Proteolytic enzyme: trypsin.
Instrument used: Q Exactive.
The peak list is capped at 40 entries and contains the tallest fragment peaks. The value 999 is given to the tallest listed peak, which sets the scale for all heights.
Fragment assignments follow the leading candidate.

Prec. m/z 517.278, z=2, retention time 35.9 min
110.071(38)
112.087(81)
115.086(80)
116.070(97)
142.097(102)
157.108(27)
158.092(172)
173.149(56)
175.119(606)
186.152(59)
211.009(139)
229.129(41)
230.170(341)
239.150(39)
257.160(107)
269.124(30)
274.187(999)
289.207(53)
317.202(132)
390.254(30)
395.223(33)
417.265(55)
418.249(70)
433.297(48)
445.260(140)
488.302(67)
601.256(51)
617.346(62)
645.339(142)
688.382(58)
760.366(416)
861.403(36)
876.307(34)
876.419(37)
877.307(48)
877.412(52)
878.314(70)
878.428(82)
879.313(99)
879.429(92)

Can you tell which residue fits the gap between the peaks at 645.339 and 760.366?
For a gap of 115.027, the match is aspartate (D), with residue mass 115.027.

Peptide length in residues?
The peptide has 7 residues.

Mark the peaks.
y1 (175.12); y2 (274.19); b1 (317.20); b2 (445.26); b4 (645.34); b5 (760.37); y1-H2O (157.11); y1-NH3 (158.09); y2-NH3 (257.16); a1 (289.21); a2 (417.27); a3 (488.30); a4 (617.35); imm R-NH3 (112.09); intact tag (230.17)

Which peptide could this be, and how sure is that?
{"(+229.16)-SQAEDVR": "95%"}

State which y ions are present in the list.
y1 and y2.

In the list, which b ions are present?
b1, b2, b4 and b5.

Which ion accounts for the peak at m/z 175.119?
Ion y1 is the peak at m/z 175.119: the last residue (R), charge 1+.

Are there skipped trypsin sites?
No site was missed.